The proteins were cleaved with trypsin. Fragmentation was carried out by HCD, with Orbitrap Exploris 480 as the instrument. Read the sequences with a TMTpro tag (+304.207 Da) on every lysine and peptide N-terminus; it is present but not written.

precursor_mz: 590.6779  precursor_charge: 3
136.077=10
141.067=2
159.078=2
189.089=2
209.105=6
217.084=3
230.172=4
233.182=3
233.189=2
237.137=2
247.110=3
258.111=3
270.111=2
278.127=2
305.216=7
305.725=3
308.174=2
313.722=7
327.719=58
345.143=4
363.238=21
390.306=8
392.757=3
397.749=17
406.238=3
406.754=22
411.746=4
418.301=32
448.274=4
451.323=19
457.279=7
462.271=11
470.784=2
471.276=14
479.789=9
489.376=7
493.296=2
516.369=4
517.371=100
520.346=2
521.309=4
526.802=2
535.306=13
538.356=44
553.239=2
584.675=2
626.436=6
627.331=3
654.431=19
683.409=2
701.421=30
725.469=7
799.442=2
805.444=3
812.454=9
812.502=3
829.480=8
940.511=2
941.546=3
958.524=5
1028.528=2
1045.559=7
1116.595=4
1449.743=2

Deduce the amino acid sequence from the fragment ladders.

The 3+ precursor ion, m/z 590.6779, has neutral mass 1769.012 Da.

In the y series, reading runs from the C-terminus and begins at water plus a proton (19.018):
y1 451.323: +432.305 = K(+304.21)
y2 538.356: +87.033 = S
y3 701.421: +163.065 = Y
y4 829.480: +128.059 = Q
y5 958.524: +129.044 = E
y6 1045.559: +87.035 = S
y7 1116.595: +71.036 = A
From the final y ion to the full peptide (MH+): 653.42 = residues not identified by this step

b series read N-terminus first; origin at a proton (1.007):
b1 418.301: +417.294 = L/I with the terminal +304.21
b2 517.371: +99.070 = V
b3 654.431: +137.060 = H
b4 725.469: +71.038 = A
b5 812.502: +87.033 = S
b6 941.546: +129.044 = E

The peptide that matches is LVHASEQYSK, with a calculated mass of 1768.997 Da. Telling L from I takes more than these masses.

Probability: 99%
Labelled peaks: b2 517.37 | b3^2+ 327.72 | y2 538.36 | b1 418.30 | y3 701.42 | b5^2+ 406.75 | b4^2+ 363.24 | b3 654.43 | y1 451.32 | b5-18^2+ 397.75 | b6^2+ 471.28 | b7^2+ 535.31 | b6-18^2+ 462.27 | imm. Y 136.08 | y4-17 812.45 | y4 829.48 | a1 390.31 | a2 489.38 | y6 1045.56 | b4 725.47 | tag ion 305.22 | HA internal 209.11 | a3 626.44 | y5 958.52 | y7 1116.60 | SEQ internal 345.14 | y8^2+ 627.33 | EQ internal 258.11 | y4-18^2+ 406.24 | b5 812.50 | b6 941.55 | SE internal 217.08 | y3-18 683.41 | AS internal 159.08 | AS-18 internal 141.07 | precursor-18^3+ 584.68 | y5-18 940.51 | SE-28 internal 189.09 | y2-18 520.35 | y6-17 1028.53 | VH internal 237.14 | VHA internal 308.17